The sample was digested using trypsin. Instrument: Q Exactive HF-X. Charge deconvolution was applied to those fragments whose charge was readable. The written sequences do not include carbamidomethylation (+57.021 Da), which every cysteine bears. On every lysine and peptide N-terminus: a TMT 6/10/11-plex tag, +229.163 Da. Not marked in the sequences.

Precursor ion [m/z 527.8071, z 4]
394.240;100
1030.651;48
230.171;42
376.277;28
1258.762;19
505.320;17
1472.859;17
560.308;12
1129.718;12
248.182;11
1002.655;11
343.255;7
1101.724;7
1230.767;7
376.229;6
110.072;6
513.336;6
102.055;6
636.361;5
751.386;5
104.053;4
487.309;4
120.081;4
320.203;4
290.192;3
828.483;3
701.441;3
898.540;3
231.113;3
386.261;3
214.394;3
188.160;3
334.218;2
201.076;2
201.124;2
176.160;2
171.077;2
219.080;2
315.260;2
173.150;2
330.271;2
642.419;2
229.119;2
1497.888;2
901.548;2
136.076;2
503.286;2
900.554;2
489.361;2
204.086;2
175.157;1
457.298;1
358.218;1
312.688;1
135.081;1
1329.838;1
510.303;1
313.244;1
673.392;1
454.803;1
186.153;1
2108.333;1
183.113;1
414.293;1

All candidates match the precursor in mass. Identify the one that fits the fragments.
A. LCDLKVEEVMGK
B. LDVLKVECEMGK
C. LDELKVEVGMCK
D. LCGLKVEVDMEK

D, namely LCGLKVEVDMEK. Count the b and y ions that match: 3 for A, 2 for B, 2 for C and 12 for D.

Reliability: 99%
Peaks accounted for:
ion	m/z
b_5	1030.65
tag ion	230.17
y_1	376.28
b_7	1258.76
y_2	505.32
b_9	1472.86
b_3	560.31
b_6	1129.72
a_5	1002.66
b_1	343.26
a_6	1101.72
a_7	1230.77
imm(E)	102.06
y_3	636.36
y_4	751.39
imm(M)	104.05
y_2-H2O	487.31
a_1	315.26
b_2	503.29
b_4	673.39